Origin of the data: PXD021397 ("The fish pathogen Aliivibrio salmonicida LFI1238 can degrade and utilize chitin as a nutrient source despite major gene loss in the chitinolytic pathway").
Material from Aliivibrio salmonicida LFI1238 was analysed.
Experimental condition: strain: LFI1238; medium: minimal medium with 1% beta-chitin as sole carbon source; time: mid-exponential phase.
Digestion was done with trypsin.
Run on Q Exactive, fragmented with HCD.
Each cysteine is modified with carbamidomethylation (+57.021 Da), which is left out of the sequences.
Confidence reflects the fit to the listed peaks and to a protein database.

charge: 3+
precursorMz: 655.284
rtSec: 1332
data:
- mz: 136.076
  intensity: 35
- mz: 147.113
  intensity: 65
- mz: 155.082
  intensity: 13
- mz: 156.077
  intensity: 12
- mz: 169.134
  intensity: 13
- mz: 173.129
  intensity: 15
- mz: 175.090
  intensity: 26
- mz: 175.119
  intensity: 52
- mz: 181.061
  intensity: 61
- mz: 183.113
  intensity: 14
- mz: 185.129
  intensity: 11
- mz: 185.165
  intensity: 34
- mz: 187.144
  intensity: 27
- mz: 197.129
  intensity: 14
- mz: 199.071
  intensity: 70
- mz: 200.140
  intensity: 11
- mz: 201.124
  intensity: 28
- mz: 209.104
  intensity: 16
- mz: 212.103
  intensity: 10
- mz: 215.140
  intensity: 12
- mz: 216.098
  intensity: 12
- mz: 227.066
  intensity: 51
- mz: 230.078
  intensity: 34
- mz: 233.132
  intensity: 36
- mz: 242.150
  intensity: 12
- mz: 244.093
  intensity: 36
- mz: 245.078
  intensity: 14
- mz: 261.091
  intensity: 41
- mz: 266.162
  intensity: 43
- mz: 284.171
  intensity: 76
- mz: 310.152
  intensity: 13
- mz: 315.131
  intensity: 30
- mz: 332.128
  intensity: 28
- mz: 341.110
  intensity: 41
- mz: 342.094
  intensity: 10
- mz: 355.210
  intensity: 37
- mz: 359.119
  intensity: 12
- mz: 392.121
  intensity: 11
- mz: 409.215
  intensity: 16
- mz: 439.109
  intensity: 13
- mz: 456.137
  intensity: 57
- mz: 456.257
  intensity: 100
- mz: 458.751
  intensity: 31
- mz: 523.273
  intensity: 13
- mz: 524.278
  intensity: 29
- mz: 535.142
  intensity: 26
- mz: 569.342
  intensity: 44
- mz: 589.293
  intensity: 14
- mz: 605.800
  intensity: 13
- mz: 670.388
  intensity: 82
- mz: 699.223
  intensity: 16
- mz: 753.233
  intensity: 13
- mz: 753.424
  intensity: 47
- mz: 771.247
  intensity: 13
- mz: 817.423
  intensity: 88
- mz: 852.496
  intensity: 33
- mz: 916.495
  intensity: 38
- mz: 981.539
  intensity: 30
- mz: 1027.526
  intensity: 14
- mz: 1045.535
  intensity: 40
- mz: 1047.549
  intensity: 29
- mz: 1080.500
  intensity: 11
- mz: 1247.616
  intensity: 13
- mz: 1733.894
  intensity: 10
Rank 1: EDNDNEAMEVM[Oxidation]TITAHK (confidence 99%)
Mods: oxidation on M11; Molecular formula: C78H126N22O33S2; Calculated monoisotopic mass: 1962.8299 Da; Explained intensity: 67%; Cleavages seen: 12 of 16; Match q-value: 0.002; Organism: Aliivibrio salmonicida; Measured neutral mass: 1962.830 Da; Residues the ladder does not order: E1-D2, D4-E6, A7-M8
Fragment assignments:
| m/z | ion |
|---|---|
| 147.11 | y1 |
| 187.14 | int(TI-CO) |
| 197.13 | int(TI-H2O) |
| 209.10 | int(AH) |
| 215.14 | int(TI) |
| 216.10 | int(NE-CO) |
| 227.07 | b2-H2O |
| 230.08 | int(DN) |
| 244.09 | int(NE) |
| 245.08 | b2 |
| 261.09 | int(ME) |
| 266.16 | y2-H2O |
| 284.17 | y2 |
| 310.15 | int(TAH) |
| 315.13 | int(NEA) |
| 332.13 | int(EAM) |
| 341.11 | b3-H2O |
| 342.09 | b3-NH3 |
| 355.21 | y3 |
| 359.12 | b3 |
| 409.22 | y7++ |
| 456.14 | b4-H2O |
| 456.26 | y4 |
| 458.75 | y8++ |
| 523.27 | y9++ |
| 569.34 | y5 |
| 670.39 | y6 |
| 699.22 | b6-H2O |
| 753.42 | y7-CH4SO |
| 771.25 | b7-NH3 |
| 817.42 | y7 |
| 852.50 | y8-CH4SO |
| 916.50 | y8 |
| 981.54 | y9-CH4SO |
| 1027.53 | y9-H2O |
| 1045.54 | y9 |
| 1247.62 | y11 |